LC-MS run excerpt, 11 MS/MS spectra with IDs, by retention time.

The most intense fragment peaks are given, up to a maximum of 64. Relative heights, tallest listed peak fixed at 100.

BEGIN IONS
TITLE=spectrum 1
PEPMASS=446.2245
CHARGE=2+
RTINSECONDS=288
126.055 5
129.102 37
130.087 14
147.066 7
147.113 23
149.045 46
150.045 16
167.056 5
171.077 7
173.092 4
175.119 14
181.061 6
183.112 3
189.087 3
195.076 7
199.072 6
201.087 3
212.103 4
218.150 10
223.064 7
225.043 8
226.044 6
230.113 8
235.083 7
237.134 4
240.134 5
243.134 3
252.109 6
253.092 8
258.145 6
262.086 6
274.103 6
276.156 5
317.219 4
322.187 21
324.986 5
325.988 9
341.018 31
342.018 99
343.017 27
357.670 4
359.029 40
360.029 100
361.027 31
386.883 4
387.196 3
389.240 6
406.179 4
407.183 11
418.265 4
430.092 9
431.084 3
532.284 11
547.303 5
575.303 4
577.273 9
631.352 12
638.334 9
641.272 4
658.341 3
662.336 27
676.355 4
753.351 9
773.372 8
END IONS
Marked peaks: 147.113 [y1 +K], 276.156 [y2 +E], 389.240 [y3 +L], 575.303 [y5 +GE], 662.336 [y6 +S], 230.113 [b2 +TQ], 129.102 [y1-H2O], 130.087 [y1-NH3], 258.145 [y2-H2O], 773.372 [y7-NH3], 212.103 [b2-H2O]
Shortlist:
1) TQSGELEK (90%)
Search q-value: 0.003

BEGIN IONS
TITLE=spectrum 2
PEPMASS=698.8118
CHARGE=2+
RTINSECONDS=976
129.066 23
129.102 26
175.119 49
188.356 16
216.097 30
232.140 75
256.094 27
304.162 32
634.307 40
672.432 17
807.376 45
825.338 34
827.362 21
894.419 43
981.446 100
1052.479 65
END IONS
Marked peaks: 175.119 [y1 +R], 304.162 [y2 +E], 807.376 [y7], 894.419 [y8 +S], 981.446 [y9 +S], 1052.479 [y10 +A], 129.066 [b2 +GA], 216.097 [b3 +S]
Shortlist:
1) GASEASSSSITDER (95%)
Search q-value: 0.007

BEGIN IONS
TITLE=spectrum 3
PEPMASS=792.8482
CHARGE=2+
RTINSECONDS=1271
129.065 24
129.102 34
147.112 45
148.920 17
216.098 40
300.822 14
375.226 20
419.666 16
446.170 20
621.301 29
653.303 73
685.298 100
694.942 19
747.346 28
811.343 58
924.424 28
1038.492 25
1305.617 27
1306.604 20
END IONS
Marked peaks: 147.112 [y1 +K], 375.226 [y3 +VE], 811.343 [y7], 924.424 [y8 +L], 1038.492 [y9 +N], 685.298 [y12²⁺ +PSM(+15.99)], 216.098 [b2 +TN], 129.102 [y1-H2O], 747.346 [y7-CH4SO], 653.303 [y12-CH4SO²⁺], 446.170 [internal-NPSM(+15.99)]
Shortlist:
1) TNPSM(+15.99)NLSM(+15.99)SDVEK (90%)
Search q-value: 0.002

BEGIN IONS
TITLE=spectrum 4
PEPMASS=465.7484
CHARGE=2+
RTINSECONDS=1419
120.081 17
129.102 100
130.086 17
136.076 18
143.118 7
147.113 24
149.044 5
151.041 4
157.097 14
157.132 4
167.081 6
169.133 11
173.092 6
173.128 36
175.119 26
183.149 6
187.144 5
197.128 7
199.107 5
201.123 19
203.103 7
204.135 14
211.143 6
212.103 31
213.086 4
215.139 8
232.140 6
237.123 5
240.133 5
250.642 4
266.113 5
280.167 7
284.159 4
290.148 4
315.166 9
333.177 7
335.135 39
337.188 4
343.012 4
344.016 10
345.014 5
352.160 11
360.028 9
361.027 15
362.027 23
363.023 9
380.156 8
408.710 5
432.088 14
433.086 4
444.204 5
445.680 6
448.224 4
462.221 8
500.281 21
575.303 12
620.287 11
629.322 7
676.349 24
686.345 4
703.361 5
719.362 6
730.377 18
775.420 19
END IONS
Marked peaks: 175.119 [y1 +R], 290.148 [y2 +D], 500.281 [y4 +PI], 250.642 [y4²⁺], 629.322 [y5 +E], 315.166 [y5²⁺], 730.377 [y6 +T], 201.123 [b2 +SL], 284.159 [b3-H2O], 173.128 [a2]
Shortlist:
1) SLTEPIDR (95%)
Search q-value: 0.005
Likely co-fragmented peptide: GVVTLEEGK (2+), giving 147.113 [y1], 157.097 [b2], 204.135 [y2], 333.177 [y3], 462.221 [y4], 575.303 [y5], 676.349 [y6], 775.420 [y7]

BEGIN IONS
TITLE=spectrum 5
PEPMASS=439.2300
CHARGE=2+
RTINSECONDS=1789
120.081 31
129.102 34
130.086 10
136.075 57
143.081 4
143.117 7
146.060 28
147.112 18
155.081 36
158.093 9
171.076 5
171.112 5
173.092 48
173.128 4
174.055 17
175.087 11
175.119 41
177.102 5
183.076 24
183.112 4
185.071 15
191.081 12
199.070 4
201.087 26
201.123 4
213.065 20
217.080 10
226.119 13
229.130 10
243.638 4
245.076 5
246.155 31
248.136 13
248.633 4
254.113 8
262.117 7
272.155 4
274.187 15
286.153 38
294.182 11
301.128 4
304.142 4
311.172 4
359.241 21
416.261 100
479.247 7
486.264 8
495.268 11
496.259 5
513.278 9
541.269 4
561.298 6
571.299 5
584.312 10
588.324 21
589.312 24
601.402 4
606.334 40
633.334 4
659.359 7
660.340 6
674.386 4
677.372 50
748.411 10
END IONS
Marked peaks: 175.119 [y1 +R], 246.155 [y2 +A], 359.241 [y3 +I], 416.261 [y4 +G], 677.372 [y6 +FN], 748.411 [y7 +A], 201.087 [b2 +EA], 158.093 [y1-NH3], 229.130 [y2-NH3], 513.278 [y5-NH3], 660.340 [y6-NH3], 183.076 [b2-H2O], 173.092 [a2], 143.117 [internal-GI-CO], 171.112 [internal-GI], 262.117 [internal-FN], 120.081 [imm(F)]
Shortlist:
1) EAFNGIAR (99%)
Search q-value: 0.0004

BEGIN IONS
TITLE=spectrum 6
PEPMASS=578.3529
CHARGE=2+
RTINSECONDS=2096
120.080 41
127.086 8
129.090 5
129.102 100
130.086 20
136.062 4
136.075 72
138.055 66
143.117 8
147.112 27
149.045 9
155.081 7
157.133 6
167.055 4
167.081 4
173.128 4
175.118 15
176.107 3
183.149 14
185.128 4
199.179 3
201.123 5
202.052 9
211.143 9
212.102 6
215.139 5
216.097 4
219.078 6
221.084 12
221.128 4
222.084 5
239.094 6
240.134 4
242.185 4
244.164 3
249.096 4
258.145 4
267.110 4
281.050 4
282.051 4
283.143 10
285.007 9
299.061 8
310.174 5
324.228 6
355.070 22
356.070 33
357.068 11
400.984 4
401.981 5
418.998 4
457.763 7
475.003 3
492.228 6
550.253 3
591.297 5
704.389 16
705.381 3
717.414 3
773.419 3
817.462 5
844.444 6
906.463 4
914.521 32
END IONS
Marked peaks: 147.112 [y1 +K], 492.228 [y4 +DTE], 591.297 [y5 +V], 704.389 [y6 +L], 817.462 [y7 +I], 914.521 [y8 +P], 457.763 [y8²⁺], 242.185 [b2 +KI], 129.102 [y1-H2O], 130.086 [y1-NH3], 258.145 [y2-H2O], 324.228 [b6-NH3²⁺]
Shortlist:
1) KIPILVDTEK (99%)
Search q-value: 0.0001

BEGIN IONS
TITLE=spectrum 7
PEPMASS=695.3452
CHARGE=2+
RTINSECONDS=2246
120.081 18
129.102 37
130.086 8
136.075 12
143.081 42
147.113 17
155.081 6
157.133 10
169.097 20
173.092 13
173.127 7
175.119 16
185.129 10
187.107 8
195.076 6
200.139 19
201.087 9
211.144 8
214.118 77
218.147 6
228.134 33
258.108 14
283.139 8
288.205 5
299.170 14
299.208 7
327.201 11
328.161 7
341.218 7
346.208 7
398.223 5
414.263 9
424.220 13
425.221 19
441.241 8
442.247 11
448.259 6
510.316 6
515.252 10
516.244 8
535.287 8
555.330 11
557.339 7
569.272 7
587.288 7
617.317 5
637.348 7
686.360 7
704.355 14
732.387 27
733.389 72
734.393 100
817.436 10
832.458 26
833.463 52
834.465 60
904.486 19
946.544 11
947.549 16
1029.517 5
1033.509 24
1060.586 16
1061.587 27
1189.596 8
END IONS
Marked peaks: 175.119 [y1 +R], 288.205 [y2 +L], 617.317 [y5 +EAE], 704.355 [y6 +S], 817.436 [y7 +L], 904.486 [y8 +S], 1033.509 [y9 +E], 1189.596 [y11 +GV], 201.087 [b2 +AE], 258.108 [b3 +G], 686.360 [y6-H2O], 173.092 [a2]
Shortlist:
1) AEGVESLSEAELR (90%)
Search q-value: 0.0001

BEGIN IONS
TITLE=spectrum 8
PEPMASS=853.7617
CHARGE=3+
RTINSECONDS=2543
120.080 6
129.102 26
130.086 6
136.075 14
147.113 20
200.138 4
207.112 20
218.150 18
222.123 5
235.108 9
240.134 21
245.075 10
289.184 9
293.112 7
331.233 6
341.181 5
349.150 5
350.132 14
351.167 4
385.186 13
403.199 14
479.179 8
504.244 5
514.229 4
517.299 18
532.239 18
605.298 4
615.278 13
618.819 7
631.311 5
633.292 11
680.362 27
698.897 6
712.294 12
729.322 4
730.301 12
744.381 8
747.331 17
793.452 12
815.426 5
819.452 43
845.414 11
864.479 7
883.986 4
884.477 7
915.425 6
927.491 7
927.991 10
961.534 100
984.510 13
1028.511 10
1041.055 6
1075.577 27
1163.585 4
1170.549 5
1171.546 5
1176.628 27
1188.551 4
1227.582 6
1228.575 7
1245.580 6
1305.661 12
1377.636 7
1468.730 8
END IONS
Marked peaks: 147.113 [y1 +K], 218.150 [y2 +A], 289.184 [y3 +A], 698.897 [y15²⁺], 819.452 [y18²⁺ +PGS], 883.986 [y19²⁺ +E], 927.491 [y20²⁺ +S], 984.510 [y21²⁺ +N], 1041.055 [y22²⁺ +L], 235.108 [b2 +SF], 350.132 [b3 +D], 479.179 [b4 +E], 129.102 [y1-H2O], 130.086 [y1-NH3], 200.138 [y2-H2O], 207.112 [a2], 120.080 [imm(F)], 927.991 [y20²⁺ 13C]
Shortlist:
1) SFDELNSEPGSPSRPGTSIGAAIAAK (90%)
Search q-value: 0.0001

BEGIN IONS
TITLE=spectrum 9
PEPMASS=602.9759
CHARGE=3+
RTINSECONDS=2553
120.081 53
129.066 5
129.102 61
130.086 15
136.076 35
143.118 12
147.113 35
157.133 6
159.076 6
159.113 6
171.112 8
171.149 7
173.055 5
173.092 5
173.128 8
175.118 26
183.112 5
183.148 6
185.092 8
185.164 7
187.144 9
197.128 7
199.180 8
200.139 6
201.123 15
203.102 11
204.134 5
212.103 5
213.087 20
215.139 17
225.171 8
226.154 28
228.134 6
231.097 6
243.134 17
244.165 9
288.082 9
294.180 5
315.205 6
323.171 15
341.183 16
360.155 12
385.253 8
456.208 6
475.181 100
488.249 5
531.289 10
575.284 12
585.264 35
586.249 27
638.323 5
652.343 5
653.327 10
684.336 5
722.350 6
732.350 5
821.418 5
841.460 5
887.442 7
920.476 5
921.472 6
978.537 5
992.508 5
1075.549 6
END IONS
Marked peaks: 147.113 [y1 +K], 294.180 [y2 +F], 653.327 [y6], 887.442 [y8 +PH], 173.055 [b2 +DG], 288.082 [b3 +D], 722.350 [b7], 821.418 [b8 +V], 920.476 [b9 +V], 129.102 [y1-H2O], 130.086 [y1-NH3], 638.323 [y12-H2O²⁺], 120.081 [imm(F)], 921.472 [b9 13C]
Shortlist:
1) DGDLLHAVVPHSASNFK (99%)
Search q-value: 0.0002

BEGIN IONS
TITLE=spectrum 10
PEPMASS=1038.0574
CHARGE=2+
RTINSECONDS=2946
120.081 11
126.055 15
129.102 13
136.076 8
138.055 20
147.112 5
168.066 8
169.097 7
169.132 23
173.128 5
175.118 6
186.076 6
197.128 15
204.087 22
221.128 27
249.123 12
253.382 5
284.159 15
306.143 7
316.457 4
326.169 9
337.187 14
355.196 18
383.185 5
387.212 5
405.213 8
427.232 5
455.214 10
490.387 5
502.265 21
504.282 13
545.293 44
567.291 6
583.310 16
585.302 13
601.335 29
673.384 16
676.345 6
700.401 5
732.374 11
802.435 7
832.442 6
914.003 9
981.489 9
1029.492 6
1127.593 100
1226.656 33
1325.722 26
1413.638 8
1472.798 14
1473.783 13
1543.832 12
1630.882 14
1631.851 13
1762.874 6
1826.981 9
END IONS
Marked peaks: 147.112 [y1 +K], 545.293 [y5], 673.384 [y6 +K], 802.435 [y7 +E], 1127.593 [y10 +PEV], 1226.656 [y11 +V], 1325.722 [y12 +V], 1472.798 [y13 +F], 1543.832 [y14 +A], 1630.882 [y15 +S], 1826.981 [y17 +PV], 914.003 [y17²⁺], 249.123 [b2 +TF], 129.102 [y1-H2O], 427.232 [b4-H2O], 585.302 [b6-H2O], 732.374 [b7-H2O], 221.128 [a2], 169.097 [internal-PA], 169.132 [internal-PV-CO], 197.128 [internal-PV], 284.159 [internal-PVS], 306.143 [internal-SAF], 326.169 [internal-VPE], 337.187 [internal-EKP-H2O], 355.196 [internal-EKP], 405.213 [internal-VSAF], 455.214 [internal-PEVE], 502.265 [internal-PVSAF], 583.310 [internal-PEVEK], 601.335 [internal-PVSAFV], 120.081 [imm(F)]
Shortlist:
1) TFPVSAFVVPEVEKPATEK (99%)
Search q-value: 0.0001

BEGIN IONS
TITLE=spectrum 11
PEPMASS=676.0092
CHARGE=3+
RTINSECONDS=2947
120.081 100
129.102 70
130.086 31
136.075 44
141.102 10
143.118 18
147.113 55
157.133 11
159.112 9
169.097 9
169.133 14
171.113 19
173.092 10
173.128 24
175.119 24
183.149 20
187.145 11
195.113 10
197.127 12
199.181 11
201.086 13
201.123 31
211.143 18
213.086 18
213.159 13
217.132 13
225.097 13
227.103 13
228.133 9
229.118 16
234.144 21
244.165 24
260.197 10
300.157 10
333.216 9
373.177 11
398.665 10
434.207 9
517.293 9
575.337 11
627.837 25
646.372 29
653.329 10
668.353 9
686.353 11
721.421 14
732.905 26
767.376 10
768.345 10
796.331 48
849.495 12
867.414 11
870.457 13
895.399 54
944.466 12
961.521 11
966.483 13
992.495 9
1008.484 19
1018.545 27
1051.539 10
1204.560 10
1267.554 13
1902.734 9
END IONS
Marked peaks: 147.113 [y1 +K], 234.144 [y2 +S], 333.216 [y3 +V], 575.337 [y5 +EI], 646.372 [y6 +A], 961.521 [y9 +SDI], 1018.545 [y10 +G], 796.331 [b6], 398.665 [b6²⁺], 895.399 [b7 +V], 1008.484 [b8 +L], 1267.554 [b11 +GSD], 129.102 [y1-H2O], 130.086 [y1-NH3], 300.157 [internal-DIA], 120.081 [imm(F)]
Shortlist:
1) SM(+15.99)FREEVLGSDIAEIVSK (99%)
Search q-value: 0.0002

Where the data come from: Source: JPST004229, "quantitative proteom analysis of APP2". Origin (species): Arabidopsis thaliana. Proteins were proteolysed with trypsin. Instrument: Orbitrap Exploris 480, HCD.